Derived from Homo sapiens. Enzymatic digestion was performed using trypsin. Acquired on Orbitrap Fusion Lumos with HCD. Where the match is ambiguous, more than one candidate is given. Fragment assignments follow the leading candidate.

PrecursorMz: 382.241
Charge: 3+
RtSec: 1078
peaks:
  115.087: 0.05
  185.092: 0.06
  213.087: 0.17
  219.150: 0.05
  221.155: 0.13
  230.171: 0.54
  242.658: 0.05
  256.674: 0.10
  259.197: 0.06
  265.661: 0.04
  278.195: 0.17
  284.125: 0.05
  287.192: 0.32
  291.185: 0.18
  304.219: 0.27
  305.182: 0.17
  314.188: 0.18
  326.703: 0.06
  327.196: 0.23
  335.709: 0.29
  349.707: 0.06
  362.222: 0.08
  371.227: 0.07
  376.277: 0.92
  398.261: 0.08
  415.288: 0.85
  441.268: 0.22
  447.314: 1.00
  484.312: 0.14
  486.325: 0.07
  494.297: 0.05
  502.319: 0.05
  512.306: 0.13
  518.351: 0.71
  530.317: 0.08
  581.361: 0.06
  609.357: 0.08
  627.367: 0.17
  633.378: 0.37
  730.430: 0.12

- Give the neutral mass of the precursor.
  1143.701 Da. Working: subtract the proton mass 1.00728 from the m/z, then multiply by 3.

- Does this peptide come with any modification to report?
  Yes. Mods: a TMT 6/10/11-plex tag on K2 and a TMT 6/10/11-plex tag on K7.

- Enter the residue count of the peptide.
  Peptide length = 7 residues.

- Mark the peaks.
  y1 376.277 | y2 447.314 | y3 518.351 | y4 633.378 | y5 730.430 | b2 415.288 | b3++ 256.674 | b4 627.367 | b4++ 314.188 | b5++ 349.707 | b2-NH3 398.261 | b4-H2O 609.357 | b4-H2O++ 305.182 | int PD-CO 185.092 | int PD 213.087 | int PDA 284.125 | whole tag 230.171

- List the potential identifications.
  GK(+229.16)PDAAK(+229.16)
Assignment confidence: confident

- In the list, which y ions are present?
  y1, y2, y3, y4 and y5.

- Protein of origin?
  High mobility group protein B1 (HMGB1, P09429), residues 166 to 172.

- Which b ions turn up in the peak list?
  b2, b3, b4 and b5.